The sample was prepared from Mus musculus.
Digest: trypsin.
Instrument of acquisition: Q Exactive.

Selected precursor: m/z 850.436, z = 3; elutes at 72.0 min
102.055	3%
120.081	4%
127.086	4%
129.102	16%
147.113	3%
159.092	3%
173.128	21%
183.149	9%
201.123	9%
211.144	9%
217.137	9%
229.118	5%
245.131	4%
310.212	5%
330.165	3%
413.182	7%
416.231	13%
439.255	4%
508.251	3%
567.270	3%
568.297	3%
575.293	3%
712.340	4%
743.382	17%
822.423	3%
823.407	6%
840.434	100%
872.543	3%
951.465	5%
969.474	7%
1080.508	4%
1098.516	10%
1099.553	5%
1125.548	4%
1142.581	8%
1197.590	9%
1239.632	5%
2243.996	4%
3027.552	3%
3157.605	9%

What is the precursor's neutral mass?
In daltons, 2548.286, from (m/z − 1.00728) × 3.

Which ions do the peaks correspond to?
- 840.434: y_7
- 743.382: y_6
- 129.102: y_1-H2O
- 416.231: b_3
- 1098.516: y_9
- 211.144: int PL
- 201.123: int VE-CO
- 1197.590: y_10
- 183.149: int PL-CO
- 217.137: a_2
- 1142.581: b_8
- 969.474: y_8
- 413.182: int PWE
- 823.407: y_7-NH3
- 1239.632: b_9
- 229.118: int VE
- 951.465: y_8-H2O
- 310.212: int PLV
- 1080.508: y_9-H2O
- 245.131: b_2
- 1125.548: b_8-NH3
- 439.255: int EPLV
- 159.092: immonium W
- 568.297: int PLVEE
- 575.293: y_4
- 508.251: int PPANQ
- 147.113: y_1
- 102.055: immonium E

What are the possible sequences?
MLK(+43.01)WKPWEPLVEEPPANQWK 90%

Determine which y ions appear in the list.
y1, y4, y6, y7, y8, y9 and y10.

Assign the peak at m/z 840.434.
m/z 840.434 is labelled y_7, which refers to the last 7 residues (PPANQWK), charge 1+.